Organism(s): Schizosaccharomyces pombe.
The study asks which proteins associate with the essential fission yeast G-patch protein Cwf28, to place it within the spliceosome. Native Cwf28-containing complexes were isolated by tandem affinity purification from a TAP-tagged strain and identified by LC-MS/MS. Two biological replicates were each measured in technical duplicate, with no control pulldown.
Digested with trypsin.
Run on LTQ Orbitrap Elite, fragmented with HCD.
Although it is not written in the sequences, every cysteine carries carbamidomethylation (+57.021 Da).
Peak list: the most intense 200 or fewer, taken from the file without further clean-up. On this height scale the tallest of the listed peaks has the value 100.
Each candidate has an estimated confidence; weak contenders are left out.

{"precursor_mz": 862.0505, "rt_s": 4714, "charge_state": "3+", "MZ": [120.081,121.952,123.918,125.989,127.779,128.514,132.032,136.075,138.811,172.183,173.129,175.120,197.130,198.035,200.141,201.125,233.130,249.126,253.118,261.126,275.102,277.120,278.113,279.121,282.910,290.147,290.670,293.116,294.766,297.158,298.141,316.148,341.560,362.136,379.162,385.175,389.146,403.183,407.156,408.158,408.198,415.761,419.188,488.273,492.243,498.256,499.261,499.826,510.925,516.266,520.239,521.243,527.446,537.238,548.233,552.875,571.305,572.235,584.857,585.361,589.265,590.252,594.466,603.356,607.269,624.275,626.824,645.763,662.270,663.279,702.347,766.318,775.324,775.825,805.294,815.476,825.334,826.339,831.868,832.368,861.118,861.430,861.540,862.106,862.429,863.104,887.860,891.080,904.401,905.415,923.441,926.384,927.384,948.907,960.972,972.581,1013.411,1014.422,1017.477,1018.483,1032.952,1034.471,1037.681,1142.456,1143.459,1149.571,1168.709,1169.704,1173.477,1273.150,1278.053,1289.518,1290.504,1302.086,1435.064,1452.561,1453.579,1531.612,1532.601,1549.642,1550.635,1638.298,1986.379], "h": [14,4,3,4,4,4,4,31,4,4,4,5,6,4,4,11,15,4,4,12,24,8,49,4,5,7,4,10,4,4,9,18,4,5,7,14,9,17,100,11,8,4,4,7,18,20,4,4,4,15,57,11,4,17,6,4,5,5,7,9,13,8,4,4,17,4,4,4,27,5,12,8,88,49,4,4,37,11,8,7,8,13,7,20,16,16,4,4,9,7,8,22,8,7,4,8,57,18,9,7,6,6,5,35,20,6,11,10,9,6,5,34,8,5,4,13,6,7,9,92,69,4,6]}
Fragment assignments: 175.120 -> y1 +R, 290.147 -> y2 +D, 419.188 -> y3 +E, 548.233 -> y4 +E, 662.270 -> y5 +N, 825.334 -> y6 +Y, 926.384 -> y7 +T, 1013.411 -> y8 +S, 1142.456 -> y9 +E, 1289.518 -> y10 +F, 1549.642 -> y12 +PY, 775.324 -> y12^2+, 831.868 -> y13^2+ +L, 1032.952 -> y17^2+, 293.116 -> b2 +(ac)-SY, 407.156 -> b3 +N, 520.239 -> b4 +I, 607.269 -> b5 +S, 1531.612 -> y12-H2O, 1532.601 -> y12-NH3, 766.318 -> y12-H2O^2+, 275.102 -> b2-H2O, 389.146 -> b3-H2O, 589.265 -> b5-H2O, 590.252 -> b5-NH3, 702.347 -> b6-H2O, 904.401 -> b8-H2O, 1017.477 -> b9-H2O, 379.162 -> a3, 492.243 -> a4, 173.129 -> internal IS-CO, 201.125 -> internal IS, 277.120 -> internal FE, 278.113 -> internal YN, 298.141 -> internal SLD-H2O, 316.148 -> internal SLD, 403.183 -> internal SLDS, 120.081 -> Imm-F, 136.075 -> Imm-Y, 408.158 -> b3 iso1, 521.243 -> b4 iso1, 663.279 -> y5 iso1, 775.825 -> y12^2+ iso1, 826.339 -> y6 iso1, 832.368 -> y13^2+ iso1, 927.384 -> y7 iso1, 1014.422 -> y8 iso1, 1018.483 -> b9-H2O iso1, 1143.459 -> y9 iso1, 1550.635 -> y12 iso1
Best candidate: (ac)-SYNISLDSLPYFESTYNEEDR, 99%
Modifications: acetylation on the N-terminus
Precursor error: +0.3 ppm
Matched intensity: 69%
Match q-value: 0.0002
From protein: Pre-mRNA-splicing factor cwf7 (cwf7, Q9USV3)
Protein's organism: Schizosaccharomyces pombe
Neutral mass: 2583.130 Da
Residues whose order the peaks leave open: S1-Y2, L6-S8, P10-Y11